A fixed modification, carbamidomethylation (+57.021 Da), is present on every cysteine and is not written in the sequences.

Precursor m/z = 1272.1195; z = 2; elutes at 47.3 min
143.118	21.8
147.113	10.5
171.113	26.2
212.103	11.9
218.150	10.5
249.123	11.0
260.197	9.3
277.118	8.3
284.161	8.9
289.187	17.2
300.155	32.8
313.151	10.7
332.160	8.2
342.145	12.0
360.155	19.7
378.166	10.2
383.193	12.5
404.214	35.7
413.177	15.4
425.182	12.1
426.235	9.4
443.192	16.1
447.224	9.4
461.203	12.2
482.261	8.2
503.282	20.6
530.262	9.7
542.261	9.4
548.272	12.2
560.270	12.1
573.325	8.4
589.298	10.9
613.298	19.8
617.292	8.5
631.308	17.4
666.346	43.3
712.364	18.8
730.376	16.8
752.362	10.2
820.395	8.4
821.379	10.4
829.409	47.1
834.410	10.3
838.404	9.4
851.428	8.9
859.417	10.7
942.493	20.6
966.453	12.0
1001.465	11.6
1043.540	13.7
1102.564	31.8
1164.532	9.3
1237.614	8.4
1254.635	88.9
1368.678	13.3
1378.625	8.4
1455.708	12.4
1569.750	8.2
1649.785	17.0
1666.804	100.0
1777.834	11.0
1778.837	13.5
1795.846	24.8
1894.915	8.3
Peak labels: a2 = 143.118, y1 = 147.113, b2 = 171.113, int(PN) = 212.103, y2 = 218.150, int(FT) = 249.123, int(EF) = 277.118, y3 = 289.187, b3 = 300.155, int(PNT) = 313.151, int(EFT-18) = 360.155, int(EFT) = 378.166, y4 = 404.214, int(PNSN) = 413.177, int(PNTL) = 426.235, b4 = 447.224, y5 = 503.282, b5-18 = 530.262, b5 = 548.272, int(PNTLY) = 589.298, b6-18 = 631.308, y6 = 666.346, b7-18 = 730.376, int(PNTLYY) = 752.362, y7 = 829.409, b8-18 = 859.417, y8 = 942.493, y9 = 1043.540, y11-17 = 1237.614, y11 = 1254.635, y12 = 1368.678, y13 = 1455.708, y14 = 1569.750, y15-17 = 1649.785, y15 = 1666.804, y16-18 = 1777.834, y16-18+i = 1778.837, y16 = 1795.846, y17 = 1894.915
Proposed sequence: GIEFTTVEPNSNPNTLYYVDAAK (confident)
Molecular formula: C114H171N27O39; Explained intensity: 73%; Bonds covered: 20 of 22; Neutral mass: 2542.224 Da

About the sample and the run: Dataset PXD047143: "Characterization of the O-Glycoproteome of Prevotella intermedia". The sample comes from Prevotella intermedia ATCC 25611 = DSM 20706. Recorded for this sample: strain: ATCC 25611. The protease used was trypsin. The instrument used was Orbitrap Fusion Lumos.